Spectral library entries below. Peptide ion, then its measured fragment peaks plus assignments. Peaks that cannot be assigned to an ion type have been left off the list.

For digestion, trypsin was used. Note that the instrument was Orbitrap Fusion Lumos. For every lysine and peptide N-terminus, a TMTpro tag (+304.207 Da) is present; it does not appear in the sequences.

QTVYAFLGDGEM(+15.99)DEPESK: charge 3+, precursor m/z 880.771
- m/z=120.0805 ab=80 ann=imm(F)
- m/z=227.1013 ab=88 ann=internal EP
- m/z=305.2129 ab=79 ann=intact tag
- m/z=374.1003 ab=74 ann=internal EM(+15.99)D-H2O
- m/z=382.7276 ab=141 ann=y4^2
- m/z=392.1118 ab=84 ann=internal EM(+15.99)D
- m/z=433.2704 ab=92 ann=b1
- m/z=451.3192 ab=264 ann=y1
- m/z=534.3171 ab=81 ann=b2
- m/z=538.3494 ab=390 ann=y2
- m/z=633.3868 ab=374 ann=b3
- m/z=667.3875 ab=102 ann=y3
- m/z=764.4444 ab=999 ann=y4
- m/z=796.4486 ab=260 ann=b4
- m/z=867.4880 ab=513 ann=b5
- m/z=1014.5570 ab=446 ann=b6
- m/z=1127.6270 ab=102 ann=b7
Assignment confidence: 99%

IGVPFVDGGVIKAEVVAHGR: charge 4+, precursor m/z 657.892
- m/z=110.0713 ab=39 ann=imm(H)
- m/z=217.1331 ab=97 ann=internal PF-CO
- m/z=245.1282 ab=80 ann=internal PF
- m/z=305.2146 ab=52 ann=intact tag
- m/z=418.2994 ab=97 ann=b1
- m/z=440.2353 ab=65 ann=y4
- m/z=459.2225 ab=92 ann=internal PFVD
- m/z=475.3196 ab=335 ann=b2
- m/z=539.3047 ab=91 ann=y5
- m/z=546.3926 ab=172 ann=a3
- m/z=574.3880 ab=999 ann=b3
- m/z=635.8790 ab=136 ann=y9^2
- m/z=638.3719 ab=84 ann=y6
- m/z=692.4231 ab=183 ann=y10^2
- m/z=767.4177 ab=45 ann=y7
- m/z=770.4711 ab=70 ann=y12^2
- m/z=790.5135 ab=45 ann=a5
- m/z=798.9783 ab=240 ann=y13^2
- m/z=818.5093 ab=234 ann=b5
- m/z=838.4512 ab=110 ann=y8
- m/z=856.4918 ab=377 ann=y14^2
- m/z=906.0242 ab=143 ann=y15^2
- m/z=979.5582 ab=39 ann=y16^2
- m/z=980.0607 ab=58 ann=y16^2 13C
Assignment confidence: 99%

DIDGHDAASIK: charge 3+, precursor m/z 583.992
- m/z=110.0711 ab=187 ann=imm(H)
- m/z=195.0869 ab=21 ann=internal GH
- m/z=253.0926 ab=40 ann=internal HD
- m/z=305.2144 ab=30 ann=intact tag
- m/z=310.1142 ab=48 ann=internal DGH
- m/z=381.1511 ab=16 ann=internal GHDA
- m/z=420.2409 ab=107 ann=b1
- m/z=421.7194 ab=159 ann=b5^2
- m/z=451.3196 ab=328 ann=y1
- m/z=470.2276 ab=95 ann=b6-H2O^2
- m/z=479.2329 ab=999 ann=b6^2
- m/z=505.7460 ab=32 ann=b7-H2O^2
- m/z=514.7514 ab=329 ann=b7^2
- m/z=533.3237 ab=36 ann=b2
- m/z=550.2700 ab=85 ann=b8^2
- m/z=564.4030 ab=137 ann=y2
- m/z=593.7854 ab=36 ann=b9^2
- m/z=633.4261 ab=15 ann=y3-H2O
- m/z=648.3515 ab=223 ann=b3
- m/z=651.4352 ab=251 ann=y3
- m/z=705.3729 ab=409 ann=b4
- m/z=722.4721 ab=161 ann=y4
- m/z=793.5090 ab=113 ann=y5
- m/z=814.4344 ab=17 ann=a5
- m/z=842.4327 ab=16 ann=b5
- m/z=908.5353 ab=93 ann=y6
- m/z=957.4539 ab=20 ann=b6
Assignment confidence: 99%

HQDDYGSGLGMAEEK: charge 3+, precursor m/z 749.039
- m/z=305.2144 ab=63 ann=intact tag
- m/z=343.1837 ab=173 ann=b3^2
- m/z=391.6913 ab=63 ann=b4-H2O^2
- m/z=392.1848 ab=45 ann=b4-NH3^2
- m/z=400.6963 ab=750 ann=b4^2
- m/z=442.2728 ab=293 ann=b1
- m/z=451.3194 ab=496 ann=y1
- m/z=482.2274 ab=364 ann=b5^2
- m/z=501.7342 ab=154 ann=b6-H2O^2
- m/z=510.7392 ab=484 ann=b6^2
- m/z=545.2488 ab=522 ann=b7-H2O^2
- m/z=554.2541 ab=235 ann=b7^2
- m/z=573.7596 ab=999 ann=b8-H2O^2
- m/z=580.3618 ab=418 ann=y2
- m/z=582.7653 ab=733 ann=b8^2
- m/z=639.3066 ab=221 ann=b9^2
- m/z=658.8121 ab=155 ann=b10-H2O^2
- m/z=667.8176 ab=469 ann=b10^2
- m/z=685.3585 ab=91 ann=b3
- m/z=691.3954 ab=70 ann=y3-H2O
- m/z=709.4045 ab=416 ann=y3
- m/z=780.4421 ab=538 ann=y4
- m/z=800.3834 ab=229 ann=b4
- m/z=911.4827 ab=130 ann=y5
- m/z=963.4504 ab=110 ann=b5
- m/z=968.5033 ab=314 ann=y6
- m/z=1020.4713 ab=91 ann=b6
- m/z=1089.4935 ab=46 ann=b7-H2O
- m/z=1164.5271 ab=159 ann=b8
- m/z=1334.6174 ab=64 ann=b10
Assignment confidence: 99%